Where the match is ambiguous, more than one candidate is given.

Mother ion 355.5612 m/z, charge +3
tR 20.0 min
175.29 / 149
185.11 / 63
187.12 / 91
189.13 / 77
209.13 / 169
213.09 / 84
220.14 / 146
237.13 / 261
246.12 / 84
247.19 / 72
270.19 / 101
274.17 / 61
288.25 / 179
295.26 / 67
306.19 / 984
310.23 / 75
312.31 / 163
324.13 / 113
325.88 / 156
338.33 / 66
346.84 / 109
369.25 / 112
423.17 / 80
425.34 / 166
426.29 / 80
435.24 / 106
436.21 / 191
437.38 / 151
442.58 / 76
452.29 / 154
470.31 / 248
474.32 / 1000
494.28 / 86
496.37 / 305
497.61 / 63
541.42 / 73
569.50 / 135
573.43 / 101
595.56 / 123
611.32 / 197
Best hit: RLVTVALHR
Match probability: 99%
Modified residues: none
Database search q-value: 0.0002
Stretches of unproven order: R1-L2
Assigned peaks: 175.29 -> y1; 185.11 -> b3 2+; 270.19 -> b2; 295.26 -> y2-NH3; 312.31 -> y2; 369.25 -> b3; 425.34 -> y3; 470.31 -> b4; 496.37 -> y4; 569.50 -> b5; 595.56 -> y5

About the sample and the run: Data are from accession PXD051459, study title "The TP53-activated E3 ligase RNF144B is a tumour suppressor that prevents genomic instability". This sample is of Mus musculus origin. Recorded for this sample: material: oncogene-expressing (E1A, HRas G12V) mouse embryonic fibroblasts; genotype: control shRNA (Renilla); medium: DMEM with 10% FBS. The protease here was trypsin. How were the spectra acquired? On Orbitrap Eclipse, using HCD. The fragment scans are low resolution (about ±0.5 m/z).